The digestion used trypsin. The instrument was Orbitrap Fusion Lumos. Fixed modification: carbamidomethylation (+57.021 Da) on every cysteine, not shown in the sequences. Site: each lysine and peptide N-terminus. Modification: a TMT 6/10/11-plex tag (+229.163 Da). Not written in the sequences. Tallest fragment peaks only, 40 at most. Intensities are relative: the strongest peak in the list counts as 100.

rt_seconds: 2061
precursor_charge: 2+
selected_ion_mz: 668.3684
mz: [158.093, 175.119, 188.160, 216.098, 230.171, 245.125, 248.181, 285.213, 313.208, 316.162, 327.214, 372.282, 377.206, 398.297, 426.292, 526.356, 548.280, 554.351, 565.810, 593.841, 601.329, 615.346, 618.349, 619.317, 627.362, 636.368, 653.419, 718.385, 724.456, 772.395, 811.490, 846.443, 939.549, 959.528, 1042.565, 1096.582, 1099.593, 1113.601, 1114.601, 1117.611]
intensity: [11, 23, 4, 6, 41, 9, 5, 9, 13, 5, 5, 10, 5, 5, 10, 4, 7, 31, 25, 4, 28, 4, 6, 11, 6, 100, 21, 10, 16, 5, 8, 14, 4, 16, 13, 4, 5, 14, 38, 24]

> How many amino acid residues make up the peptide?
Number of residues: 10.

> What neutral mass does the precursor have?
Taking the proton mass 1.00728 off the m/z and then multiplying by 2 gives 1334.722 Da.

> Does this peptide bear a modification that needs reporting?
Yes, the following: oxidation on M1.

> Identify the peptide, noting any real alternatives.
M[+15.9949]LQVASQASR (confidence 99%)

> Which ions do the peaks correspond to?
m/z 158.093: y1-NH3
m/z 175.119: y1
m/z 230.171: cleaved tag
m/z 245.125: y2-NH3
m/z 316.162: y3-NH3
m/z 377.206: b1
m/z 426.292: b2-CH4SO
m/z 548.280: y5
m/z 554.351: b3-CH4SO
m/z 618.349: b3
m/z 619.317: y6
m/z 636.368: parent-CH4SO++
m/z 653.419: b4-CH4SO
m/z 718.385: y7
m/z 724.456: b5-CH4SO
m/z 811.490: b6-CH4SO
m/z 846.443: y8
m/z 939.549: b7-CH4SO
m/z 959.528: y9

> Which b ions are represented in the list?
b1 and b3.

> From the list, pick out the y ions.
y1, y5, y6, y7, y8 and y9.

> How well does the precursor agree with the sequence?
The theoretical value, m/z 668.3662, yields a relative error of +3.2 ppm.

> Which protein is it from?
WW domain-binding protein 2 (Wbp2, P97765), residues 126 to 135.